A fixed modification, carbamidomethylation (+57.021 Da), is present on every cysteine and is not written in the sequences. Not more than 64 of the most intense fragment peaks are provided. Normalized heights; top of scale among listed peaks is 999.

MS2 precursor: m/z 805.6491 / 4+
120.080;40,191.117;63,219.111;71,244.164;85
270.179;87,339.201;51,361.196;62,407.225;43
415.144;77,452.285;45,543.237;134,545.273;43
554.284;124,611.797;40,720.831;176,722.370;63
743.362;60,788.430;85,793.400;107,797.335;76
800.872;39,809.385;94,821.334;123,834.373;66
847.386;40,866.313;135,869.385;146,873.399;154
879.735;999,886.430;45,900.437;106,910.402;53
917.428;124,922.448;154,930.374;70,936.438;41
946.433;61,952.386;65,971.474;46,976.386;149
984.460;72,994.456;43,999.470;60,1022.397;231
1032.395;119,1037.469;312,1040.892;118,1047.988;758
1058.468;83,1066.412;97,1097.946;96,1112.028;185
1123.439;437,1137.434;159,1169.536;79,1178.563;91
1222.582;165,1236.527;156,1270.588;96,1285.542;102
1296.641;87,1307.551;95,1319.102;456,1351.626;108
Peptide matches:
#1 GVLLSLPSDDKPFIAGEEEGKDEASSSAAATK - confident
PTMs: none; Formula: C138H223N35O53; Precursor mass error: -4.9 ppm; Share of listed intensity explained: 51%; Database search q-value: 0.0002; Residues whose order the peaks leave open: G1-L3, S8-D9, F13-I14, A15-E18, G20-K21, S25-K32
Fragment assignments: 722.37 y8 | 793.40 y9 | 922.45 y10 | 1037.47 y11 | 1222.58 y13 | 611.80 y13^2 | 1351.63 y14 | 869.39 y18^2 | 999.47 y20^2 | 1047.99 y21^2 | 1112.03 y22^2 | 1169.54 y23^2 | 1270.59 y25^2 | 847.39 y25^3 | 1319.10 y26^2 | 879.74 y26^3 | 917.43 y27^3 | 946.43 y28^3 | 270.18 b3 | 452.29 b5-H2O | 415.14 internal-PSDD | 543.24 internal-PSDDK | 120.08 immonium F

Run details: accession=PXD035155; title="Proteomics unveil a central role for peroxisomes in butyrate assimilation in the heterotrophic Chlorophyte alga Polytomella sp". In terms of species, the sample is from Polytomella sp. SAG 198.80. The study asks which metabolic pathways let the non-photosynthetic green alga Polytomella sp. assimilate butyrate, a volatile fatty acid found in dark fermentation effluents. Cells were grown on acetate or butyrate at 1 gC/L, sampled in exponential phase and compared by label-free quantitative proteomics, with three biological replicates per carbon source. The proteins were cleaved with trypsin. The measurements were made on Q Exactive HF.